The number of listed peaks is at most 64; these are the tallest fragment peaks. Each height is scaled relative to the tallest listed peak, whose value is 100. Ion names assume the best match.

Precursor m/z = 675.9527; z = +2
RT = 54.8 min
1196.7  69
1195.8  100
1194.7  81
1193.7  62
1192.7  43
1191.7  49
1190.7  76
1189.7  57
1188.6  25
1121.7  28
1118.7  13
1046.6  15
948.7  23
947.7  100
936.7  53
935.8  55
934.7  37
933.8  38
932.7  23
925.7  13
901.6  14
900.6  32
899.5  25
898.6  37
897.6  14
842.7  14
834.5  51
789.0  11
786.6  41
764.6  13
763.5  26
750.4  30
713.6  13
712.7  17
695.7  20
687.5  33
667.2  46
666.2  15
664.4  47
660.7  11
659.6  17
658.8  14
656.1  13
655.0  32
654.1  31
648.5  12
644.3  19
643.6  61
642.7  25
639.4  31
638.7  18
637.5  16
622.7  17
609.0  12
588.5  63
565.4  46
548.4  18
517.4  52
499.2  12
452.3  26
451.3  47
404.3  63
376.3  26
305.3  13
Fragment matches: y1 = 451.3 | y2 = 565.4 | y3 = 664.4 | y4 = 763.5 | y5 = 834.5 | y6 = 947.7 | b1 = 404.3 | b2 = 517.4 | b3 = 588.5 | b4 = 687.5 | b5 = 786.6 | b6 = 900.6 | y2-NH3 = 548.4 | a1 = 376.3 | precursor-H2O^2 = 667.2 | y4 isotope = 764.6 | b6 isotope = 901.6 | y6 isotope = 948.7
Potential peptides:
1) (+304.21)-VIAVVNK(+304.21): firm, 99%
Formula: C50[13C]14H113N11[15N]4O15; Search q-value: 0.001; Source protein: Afadin (AFDN, P55196); Protein positions: 663-669; Order not shown by the fragments: none

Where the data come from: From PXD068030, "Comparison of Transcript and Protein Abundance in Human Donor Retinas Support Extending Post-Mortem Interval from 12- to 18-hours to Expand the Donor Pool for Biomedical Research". Origin (species): Homo sapiens. The sample: material: retina (macular punch inferior to fovea); mixed in multiplex: post-mortem interval 12 h and 18 h, 7 donors; fraction: high pH fraction 34% acetonitrile. Proteins were subjected to digestion with trypsin. Fragmentation: CID; instrument: Orbitrap Eclipse. Fragment masses are of low resolution, good to about 0.5 m/z.